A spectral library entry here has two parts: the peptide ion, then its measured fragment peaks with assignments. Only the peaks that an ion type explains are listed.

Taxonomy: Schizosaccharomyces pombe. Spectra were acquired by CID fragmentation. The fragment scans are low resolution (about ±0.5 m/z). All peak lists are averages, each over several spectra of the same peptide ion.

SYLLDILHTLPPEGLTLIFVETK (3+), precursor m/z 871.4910
* '623.40','0.06' y5
* '713.50','0.14' y13-H2O^2+
* '722.60','1.00' y13^2+
* '736.40','0.07' y6
* '737.30','0.01' y6 iso1
* '747.20','0.02' b13^2+
* '929.90','0.05' b17-H2O^2+
* '939.20','0.08' b17^2+
* '950.60','0.03' y8
* '986.50','0.04' b18-H2O^2+
* '995.80','0.08' b18^2+
* '1056.40','0.03' b9
* '1057.50','0.01' b9 iso1
* '1059.70','0.03' y19-H2O^2+
* '1069.20','0.11' b19^2+
* '1118.80','0.08' b20^2+
* '1151.60','0.07' b10-H2O
* '1152.70','0.02' b10-H2O iso1
* '1169.50','0.42' b10
* '1170.60','0.19' b10 iso1
* '1183.20','0.07' b21^2+
* '1346.60','0.02' y12
* '1347.70','0.01' y12 iso1
* '1443.60','0.05' y13
* '1444.50','0.03' y13 iso1
How sure: confident, 99%